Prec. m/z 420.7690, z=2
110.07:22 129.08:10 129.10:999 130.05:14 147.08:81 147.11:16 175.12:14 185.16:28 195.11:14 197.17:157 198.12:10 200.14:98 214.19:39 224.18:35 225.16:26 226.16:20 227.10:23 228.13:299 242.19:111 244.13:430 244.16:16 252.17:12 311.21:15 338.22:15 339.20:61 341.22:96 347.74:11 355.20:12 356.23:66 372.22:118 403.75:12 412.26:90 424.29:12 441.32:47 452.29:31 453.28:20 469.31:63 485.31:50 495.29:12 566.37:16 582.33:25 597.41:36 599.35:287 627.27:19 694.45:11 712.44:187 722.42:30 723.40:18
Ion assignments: y1-H2O 129.10, y1 147.11, a2 214.19, b2-H2O 224.18, b2-NH3 225.16, b4-H2O(2+) 226.16, b2 242.19, y2 244.16, b3-H2O 338.22, b3-NH3 339.20, internal LNL 341.22, y3-NH3 355.20, b3 356.23, y3 372.22, parent-NH3(2+) 412.26, a4 441.32, b4-NH3 452.29, b4 469.31, y4 485.31, y5-NH3 582.33, y5 599.35, y6 712.44
Plausible peptides:
1. KLNLQPK (confidence 0.99)
Modified residues: none; Molecular formula: C38H69N11O10; Monoisotopic mass: 839.5229 Da; Share of listed intensity explained: 63%; Cleavages seen: 6 of 6; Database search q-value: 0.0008; From protein: NHS-like protein 1 isoform X1 (nhsl1a, A0A8M2B5T0); Position in protein: 35-41; Observed mass: 839.523 Da; Order not shown by the fragments: none

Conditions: Source species: Danio rerio. Sample details: material: gut; genotype: wild type. Proteins were subjected to digestion with trypsin. Instrument: Orbitrap Exploris 480, HCD.